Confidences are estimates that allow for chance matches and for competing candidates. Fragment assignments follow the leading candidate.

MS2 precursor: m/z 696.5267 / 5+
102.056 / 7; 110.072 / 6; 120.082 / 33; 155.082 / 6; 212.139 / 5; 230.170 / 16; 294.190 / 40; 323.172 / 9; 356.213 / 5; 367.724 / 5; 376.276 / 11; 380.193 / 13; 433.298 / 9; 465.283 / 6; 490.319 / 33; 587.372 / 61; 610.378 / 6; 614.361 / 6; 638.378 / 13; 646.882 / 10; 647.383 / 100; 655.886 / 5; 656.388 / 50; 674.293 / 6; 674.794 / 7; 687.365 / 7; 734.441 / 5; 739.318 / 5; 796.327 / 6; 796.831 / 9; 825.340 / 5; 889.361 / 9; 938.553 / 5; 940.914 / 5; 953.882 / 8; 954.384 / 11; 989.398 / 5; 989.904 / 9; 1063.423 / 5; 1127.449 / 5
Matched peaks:
587.372 y4
294.190 y4²⁺
120.082 F immonium
490.319 y3
230.170 whole tag
380.193 LEH internal
954.384 b14²⁺ iso1
376.276 y1
433.298 y2
989.904 b15²⁺ iso1
796.831 b11²⁺ iso1
323.172 PPQ internal
889.361 b13²⁺
953.882 b14²⁺
102.056 E immonium
674.794 b9²⁺ iso1
796.327 b11²⁺
155.082 GP internal
674.293 b9²⁺
110.072 H immonium
734.441 y5
989.398 b15²⁺
367.724 y5²⁺
Assignment: (+229.16)-GELEHS(+79.97)QQEEDGEEAM(+15.99)AGPPQGLFPGGK(+229.16) (very likely, 90%)
Formula: C139[13C]8H227N36[15N]2O55PS | Precursor error: +4.9 ppm | Share of listed intensity explained: 57% | Bonds covered: 10 of 27 | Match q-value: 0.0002 | Protein match: Chromogranin-A (Chga, P10354) | Residues: 307-334 | Precursor neutral mass: 3477.597 Da

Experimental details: Organism of origin: Rattus norvegicus. Conditions of this sample: strain: INS-1E; material: cell lysate; medium: Krebs-Ringer bicarbonate HEPES buffer; extract: TiO2 phosphopeptide-enriched; multiplexed conditions: high glucose 16.7 mM and low glucose 2.5 mM at 5, 30 and 60 min. Protease: trypsin. The instrument was LTQ Orbitrap Elite.